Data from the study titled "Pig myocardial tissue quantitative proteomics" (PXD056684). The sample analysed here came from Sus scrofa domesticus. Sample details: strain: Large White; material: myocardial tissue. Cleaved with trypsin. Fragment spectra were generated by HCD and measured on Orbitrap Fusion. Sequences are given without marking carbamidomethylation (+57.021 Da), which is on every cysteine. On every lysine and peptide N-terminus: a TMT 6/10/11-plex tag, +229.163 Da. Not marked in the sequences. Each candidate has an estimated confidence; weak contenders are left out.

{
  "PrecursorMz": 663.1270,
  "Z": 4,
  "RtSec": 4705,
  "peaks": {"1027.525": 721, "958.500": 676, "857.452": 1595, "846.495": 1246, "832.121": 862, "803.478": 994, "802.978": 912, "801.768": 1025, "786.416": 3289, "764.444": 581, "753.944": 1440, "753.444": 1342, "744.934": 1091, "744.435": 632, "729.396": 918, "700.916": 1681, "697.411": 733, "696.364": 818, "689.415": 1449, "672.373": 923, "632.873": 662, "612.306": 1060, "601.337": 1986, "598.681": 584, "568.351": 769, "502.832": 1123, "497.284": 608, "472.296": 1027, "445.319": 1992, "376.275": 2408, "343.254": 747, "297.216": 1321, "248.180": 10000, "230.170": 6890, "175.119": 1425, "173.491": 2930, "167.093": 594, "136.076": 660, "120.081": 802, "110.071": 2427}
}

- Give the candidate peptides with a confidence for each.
  LEEAGGATSVQIEMN(+0.98)KKR (confident)

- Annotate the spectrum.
  175.119 y1; 445.319 y3++; 297.216 y3+++; 502.832 y4++; 568.351 y5++; 632.873 y6++; 689.415 y7++; 753.444 y8++; 802.978 y9++; 846.495 y10++; 343.254 b1; 472.296 b2; 601.337 b3; 672.373 b4; 729.396 b5; 786.416 b6; 857.452 b7; 958.500 b8; 744.435 y8-H2O++; 744.934 y8-NH3++; 1027.525 b9-H2O; 230.170 cleaved tag; 753.944 y8++ M+1; 803.478 y9++ M+1

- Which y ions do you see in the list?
  y1, y3, y4, y5, y6, y7, y8, y9 and y10.

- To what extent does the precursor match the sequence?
  The theoretical m/z is 663.1267, which gives an error of +0.5 ppm.

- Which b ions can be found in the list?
  b1, b2, b3, b4, b5, b6, b7 and b8.